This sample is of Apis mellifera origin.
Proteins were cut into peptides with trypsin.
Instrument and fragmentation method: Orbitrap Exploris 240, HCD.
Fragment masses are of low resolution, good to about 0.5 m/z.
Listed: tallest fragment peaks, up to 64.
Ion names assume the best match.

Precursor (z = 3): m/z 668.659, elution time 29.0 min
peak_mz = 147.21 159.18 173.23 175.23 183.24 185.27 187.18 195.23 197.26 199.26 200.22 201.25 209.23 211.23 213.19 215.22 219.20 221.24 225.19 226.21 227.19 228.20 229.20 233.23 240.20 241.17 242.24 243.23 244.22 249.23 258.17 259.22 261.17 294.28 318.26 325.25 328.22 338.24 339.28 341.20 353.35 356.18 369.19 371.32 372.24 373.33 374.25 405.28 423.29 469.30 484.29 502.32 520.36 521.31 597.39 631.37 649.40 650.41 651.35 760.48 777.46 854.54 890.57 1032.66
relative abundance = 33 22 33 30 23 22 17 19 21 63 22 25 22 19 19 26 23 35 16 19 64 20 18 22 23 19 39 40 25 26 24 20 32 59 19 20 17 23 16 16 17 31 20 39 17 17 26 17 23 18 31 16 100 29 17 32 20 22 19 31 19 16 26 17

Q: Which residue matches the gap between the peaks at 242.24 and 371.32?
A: A gap of 129.08 fits glutamate (E), residue mass 129.04.

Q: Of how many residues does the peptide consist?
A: Number of residues: 16.

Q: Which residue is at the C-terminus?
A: The residue is lysine (K).

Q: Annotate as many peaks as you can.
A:
147.21: y1+ +K
294.28: y2+ +F
423.29: y3+ +E
520.36: y4+ +P
649.40: y5+ +E
325.25: y5++
777.46: y6+ +Q
890.57: y7+ +I
242.24: b2+ +LK
371.32: b3+ +E
597.39: b5+ +PE
854.54: b7+ +EQ
405.28: y3-H2O+
502.32: y4-H2O+
225.19: b2-NH3+
484.29: b8-H2O++
521.31: y4+ M+1

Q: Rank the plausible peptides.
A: LKEPEEQMEIQEPEFK (99%)

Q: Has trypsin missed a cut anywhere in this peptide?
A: n = 1; after K2.

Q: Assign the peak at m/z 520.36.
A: The ion at m/z 520.36 is y4+, corresponding to the last 4 residues (PEFK), charge 1+.

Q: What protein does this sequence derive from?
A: Titin (LOC724192, A0A7M7FXL2), residues 1432 to 1447.

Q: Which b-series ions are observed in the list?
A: b2, b3, b5 and b7.